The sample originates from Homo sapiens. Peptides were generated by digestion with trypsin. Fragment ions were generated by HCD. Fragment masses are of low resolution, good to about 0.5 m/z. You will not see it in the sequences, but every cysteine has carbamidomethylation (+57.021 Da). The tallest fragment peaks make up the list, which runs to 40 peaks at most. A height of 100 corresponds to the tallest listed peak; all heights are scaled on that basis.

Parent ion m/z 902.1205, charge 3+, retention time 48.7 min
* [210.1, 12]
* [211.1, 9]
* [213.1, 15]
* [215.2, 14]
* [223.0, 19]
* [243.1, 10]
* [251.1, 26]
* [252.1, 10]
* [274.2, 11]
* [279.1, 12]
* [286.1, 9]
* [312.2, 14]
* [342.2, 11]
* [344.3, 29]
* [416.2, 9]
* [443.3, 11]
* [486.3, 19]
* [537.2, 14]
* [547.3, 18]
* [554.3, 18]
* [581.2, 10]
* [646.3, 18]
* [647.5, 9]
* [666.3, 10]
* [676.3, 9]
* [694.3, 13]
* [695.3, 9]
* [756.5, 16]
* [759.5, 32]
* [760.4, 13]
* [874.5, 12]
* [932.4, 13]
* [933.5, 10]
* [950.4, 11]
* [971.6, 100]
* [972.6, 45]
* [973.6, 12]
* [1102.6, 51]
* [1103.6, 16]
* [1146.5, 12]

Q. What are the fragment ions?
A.
  971.6 y8
  1102.6 y9
  972.6 y8 iso1
  759.5 y6
  251.1 b2
  486.3 y8++
  646.3 y5
  547.3 y4
  1103.6 y9 iso1
  932.4 b8-H2O
  760.4 y6 iso1
  694.3 b6
  874.5 y7
  950.4 b8
  274.2 y4++
  666.3 a6
  581.2 b5
  416.2 y3
  647.5 y5 iso1
  676.3 b6-H2O

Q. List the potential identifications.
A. SYSDQIQQPLTNQVMPDIVMLQR
Assignment confidence: secure